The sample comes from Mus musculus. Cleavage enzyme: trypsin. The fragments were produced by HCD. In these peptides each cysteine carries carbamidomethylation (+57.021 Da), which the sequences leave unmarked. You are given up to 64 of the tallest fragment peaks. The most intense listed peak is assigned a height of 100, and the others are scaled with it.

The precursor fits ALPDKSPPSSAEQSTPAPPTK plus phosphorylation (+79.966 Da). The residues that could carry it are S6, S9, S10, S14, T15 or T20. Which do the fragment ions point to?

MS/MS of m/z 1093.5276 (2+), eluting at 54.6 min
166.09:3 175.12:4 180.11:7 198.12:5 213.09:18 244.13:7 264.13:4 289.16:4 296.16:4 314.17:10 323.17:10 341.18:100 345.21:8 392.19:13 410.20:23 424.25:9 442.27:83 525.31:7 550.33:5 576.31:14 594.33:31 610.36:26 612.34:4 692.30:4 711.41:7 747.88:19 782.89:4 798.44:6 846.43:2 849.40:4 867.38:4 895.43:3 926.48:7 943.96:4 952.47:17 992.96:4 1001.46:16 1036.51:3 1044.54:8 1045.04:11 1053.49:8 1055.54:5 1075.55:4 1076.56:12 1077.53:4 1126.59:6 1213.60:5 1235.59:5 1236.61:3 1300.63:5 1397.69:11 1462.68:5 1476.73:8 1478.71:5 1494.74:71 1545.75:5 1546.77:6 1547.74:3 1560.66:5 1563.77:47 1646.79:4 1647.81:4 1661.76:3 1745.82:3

Ion evidence (y15++ at 747.88, y14 at 1397.69 and y15 at 1494.74) fits S6, not S9. For y15++ at 747.88, y14 at 1397.69 and y15 at 1494.74, S6 gives a match and placement on S10 gives none. A fit to y15++ at 747.88, y14 at 1397.69 and y15 at 1494.74 is obtained with S6 and not with S14. ALPDKS(+79.97)PPSSAEQSTPAPPTK, with S6 as the site.

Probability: 99%
Fragment assignments: int(PD) at 213.09, int(DK) at 244.13, int(PPT) at 296.16, int(PDK) at 341.18, y3 at 345.21, y4-H2O at 424.25, y4 at 442.27, b5 at 525.31, b6-H3PO4 at 594.33, y6 at 610.36, b6 at 692.30, y7 at 711.41, y15++ at 747.88, y8 at 798.44, y17-H3PO4++ at 846.43, y17++ at 895.43, y9 at 926.48, y19-H3PO4++ at 952.47, y19-NH3++ at 992.96, y19++ at 1001.46, prec-H3PO4++ at 1044.54, prec-H3PO4++ iso1 at 1045.04, y10 at 1055.54, y11 at 1126.59, y12 at 1213.60, y13 at 1300.63, y14 at 1397.69, y15-H2O at 1476.73, b15-H3PO4 at 1478.71, y15 at 1494.74, y16-H3PO4 at 1563.77, b17-H3PO4 at 1646.79, y16 at 1661.76